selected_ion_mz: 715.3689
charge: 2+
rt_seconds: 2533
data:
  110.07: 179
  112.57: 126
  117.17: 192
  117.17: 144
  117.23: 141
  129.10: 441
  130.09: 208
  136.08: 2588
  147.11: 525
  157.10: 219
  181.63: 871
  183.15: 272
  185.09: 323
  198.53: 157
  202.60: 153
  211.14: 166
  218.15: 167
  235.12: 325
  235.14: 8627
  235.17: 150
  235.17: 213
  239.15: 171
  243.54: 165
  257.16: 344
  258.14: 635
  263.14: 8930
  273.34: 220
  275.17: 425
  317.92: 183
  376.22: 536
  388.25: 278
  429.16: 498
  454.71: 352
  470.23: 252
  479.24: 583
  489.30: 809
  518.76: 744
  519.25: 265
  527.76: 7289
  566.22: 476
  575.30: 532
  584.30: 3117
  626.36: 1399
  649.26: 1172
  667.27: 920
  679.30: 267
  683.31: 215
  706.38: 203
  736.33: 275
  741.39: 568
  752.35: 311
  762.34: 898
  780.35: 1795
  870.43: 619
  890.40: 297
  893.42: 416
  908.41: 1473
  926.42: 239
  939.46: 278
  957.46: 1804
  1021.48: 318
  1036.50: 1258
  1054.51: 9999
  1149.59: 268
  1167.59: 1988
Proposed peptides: {"YVLPSEDHTIQK": "confident, 99%"}
Mods: none
Elemental formula: C64H100N16O21
Theoretical neutral mass: 1428.7249 Da
Intensity explained: 83%
Order not shown by the fragments: Y1-V2
Explained peaks: 147.11 y(1) | 275.17 y(2) | 388.25 y(3) | 489.30 y(4) | 626.36 y(5) | 741.39 y(6) | 870.43 y(7) | 957.46 y(8) | 479.24 y(8)(2+) | 1054.51 y(9) | 527.76 y(9)(2+) | 1167.59 y(10) | 584.30 y(10)(2+) | 263.14 b(2) | 376.22 b(3) | 129.10 y(1)-H2O | 130.09 y(1)-NH3 | 257.16 y(2)-H2O | 258.14 y(2)-NH3 | 939.46 y(8)-H2O | 470.23 y(8)-H2O(2+) | 1036.50 y(9)-H2O | 518.76 y(9)-H2O(2+) | 519.25 y(9)-NH3(2+) | 1149.59 y(10)-H2O | 575.30 y(10)-H2O(2+) | 235.14 a(2) | 157.10 int(PS-CO) | 183.15 int(LP-CO) | 185.09 int(PS) | 211.14 int(LP) | 429.16 int(PSED) | 566.22 int(PSEDH) | 667.27 int(PSEDHT) | 110.07 H immonium | 136.08 Y immonium

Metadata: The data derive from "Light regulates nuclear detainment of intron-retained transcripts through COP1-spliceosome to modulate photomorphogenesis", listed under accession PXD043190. Organism of origin: Arabidopsis thaliana. Sample details: genotype: DCS3 overexpression (HA tag); treatment: immunoprecipitation bait DCS3 (HA tag). Digestion enzyme: trypsin. Instrument: Orbitrap Fusion, HCD.